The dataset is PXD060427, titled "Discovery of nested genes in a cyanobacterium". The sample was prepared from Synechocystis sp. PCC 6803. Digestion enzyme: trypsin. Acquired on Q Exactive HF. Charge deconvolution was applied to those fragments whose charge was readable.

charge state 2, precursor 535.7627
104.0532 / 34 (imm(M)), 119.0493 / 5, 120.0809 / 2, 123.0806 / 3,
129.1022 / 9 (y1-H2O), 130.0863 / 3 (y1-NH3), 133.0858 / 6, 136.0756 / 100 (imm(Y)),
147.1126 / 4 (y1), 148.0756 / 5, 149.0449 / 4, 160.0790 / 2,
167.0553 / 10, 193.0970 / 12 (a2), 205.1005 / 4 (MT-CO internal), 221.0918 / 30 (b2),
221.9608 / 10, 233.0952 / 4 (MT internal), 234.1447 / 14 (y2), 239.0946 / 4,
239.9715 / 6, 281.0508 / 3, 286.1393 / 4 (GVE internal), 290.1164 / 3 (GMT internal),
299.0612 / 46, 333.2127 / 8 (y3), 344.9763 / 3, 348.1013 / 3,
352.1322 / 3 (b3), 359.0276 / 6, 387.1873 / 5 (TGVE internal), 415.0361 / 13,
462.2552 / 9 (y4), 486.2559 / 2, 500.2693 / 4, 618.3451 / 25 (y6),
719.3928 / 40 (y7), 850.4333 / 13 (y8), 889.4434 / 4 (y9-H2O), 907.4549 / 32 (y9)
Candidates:
* YGMTGVEVSK (0.99)
Modified residues: none
Precursor mass error: -0.5 ppm
Explained intensity: 72%
Bonds covered: 8 of 9
Protein's organism: Synechocystis sp.
Observed mass: 1069.511 Da
Residues the ladder does not order: G5-V6